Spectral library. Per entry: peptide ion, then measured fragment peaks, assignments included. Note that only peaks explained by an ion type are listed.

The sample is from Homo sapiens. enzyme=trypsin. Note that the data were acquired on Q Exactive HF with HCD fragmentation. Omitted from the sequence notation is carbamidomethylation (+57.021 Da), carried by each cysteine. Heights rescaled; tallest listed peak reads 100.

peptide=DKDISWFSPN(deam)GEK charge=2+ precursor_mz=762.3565
120.081=18[immonium F] 129.102=96[y1-H2O] 130.086=14[y1-NH3] 147.113=26[y1] 159.091=8[immonium W] 173.128=6[internal IS-CO] 201.123=11[internal IS] 226.119=41[b2-H2O]
244.128=35[b2] 258.144=7[y2-H2O] 333.176=39[y3] 341.145=29[b3-H2O] 359.156=80[b3] 399.150=9[internal PN(deam)GE] 444.244=24[a4] 448.202=29[y4]
454.224=8[b4-H2O] 472.240=33[b4] 527.246=22[y5-H2O] 531.276=7[a5] 545.256=100[y5] 559.273=8[b5] 614.276=16[y6-H2O] 632.288=56[y6]
704.836=9[y12++] 705.339=10[y12++ 13C] 745.350=18[b6] 779.357=51[y7] 892.416=9[b7] 965.435=39[y8] 979.444=7[b8] 1034.447=8[y9-H2O]
1052.469=93[y9] 1165.554=26[y10] 1191.526=10[b10] 1280.583=41[y11]
Est. probability: 99%

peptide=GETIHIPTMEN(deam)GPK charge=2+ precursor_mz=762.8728
129.102=29[y1-H2O] 130.085=7[y1-NH3] 147.113=13[y1] 187.071=8[b2] 215.137=7[internal TI] 223.155=16[internal IH-CO] 244.164=10[y2] 251.150=28[internal IH]
270.109=11[b3-H2O] 288.118=20[b3] 301.187=44[y3] 416.213=20[y4] 510.268=24[a5] 520.245=7[b5-H2O] 538.262=56[b5] 562.775=9[y10++]
623.354=19[a6] 633.340=9[b6-H2O] 641.300=11[b12++] 651.347=41[b6] 759.332=11[y7-H2O] 856.383=21[y8-H2O] 874.398=100[y8] 987.482=21[y9]
1124.548=14[y10]
Est. probability: 99%